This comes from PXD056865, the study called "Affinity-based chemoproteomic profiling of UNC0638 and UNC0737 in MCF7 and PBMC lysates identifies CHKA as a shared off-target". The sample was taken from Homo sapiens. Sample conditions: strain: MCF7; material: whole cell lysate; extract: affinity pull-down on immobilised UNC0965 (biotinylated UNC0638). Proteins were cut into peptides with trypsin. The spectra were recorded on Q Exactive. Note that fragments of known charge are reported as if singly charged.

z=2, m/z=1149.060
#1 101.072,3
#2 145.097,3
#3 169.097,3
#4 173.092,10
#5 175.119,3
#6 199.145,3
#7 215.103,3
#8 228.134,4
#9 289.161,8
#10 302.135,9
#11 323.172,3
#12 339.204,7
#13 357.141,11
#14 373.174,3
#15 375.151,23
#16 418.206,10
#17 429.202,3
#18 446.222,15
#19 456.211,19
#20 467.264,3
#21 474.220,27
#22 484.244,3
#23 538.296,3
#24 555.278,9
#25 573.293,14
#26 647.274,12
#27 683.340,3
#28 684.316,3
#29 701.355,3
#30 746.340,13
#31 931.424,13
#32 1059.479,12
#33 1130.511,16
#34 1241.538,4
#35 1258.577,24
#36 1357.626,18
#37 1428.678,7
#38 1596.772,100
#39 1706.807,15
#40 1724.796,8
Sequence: TASDVVQPAAVQAQGQVNDENR (confidence 0.99)
PTMs: none
Chemical formula: C93H153N31O37
Theoretical neutral mass: 2296.1044 Da
Backbone bonds with an ion: 16 of 21
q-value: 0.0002
Source protein: Protein LSM14 homolog B (LSM14B, Q9BX40)
Location: 196-217
Organism: Homo sapiens
Peak annotations: 101.072 [imm(Q)], 145.097 [a2], 169.097 [internal PA], 173.092 [b2], 175.119 [y1], 199.145 [internal VV], 215.103 [internal DV], 228.134 [internal VQ], 289.161 [y2], 302.135 [internal SDV], 339.204 [internal PAAV], 357.141 [b4-18], 373.174 [internal ASDV], 375.151 [b4], 418.206 [y3], 446.222 [a5], 456.211 [b5-18], 467.264 [internal PAAVQ], 474.220 [b5], 538.296 [internal PAAVQA], 555.278 [b6-18], 573.293 [b6], 647.274 [y5], 683.340 [b7-18], 684.316 [b7-17], 701.355 [b7], 746.340 [y6], 931.424 [y8], 1059.479 [y9], 1130.511 [y10], 1241.538 [y11-17], 1258.577 [y11], 1357.626 [y12], 1428.678 [y13], 1596.772 [y15], 1706.807 [y16-18]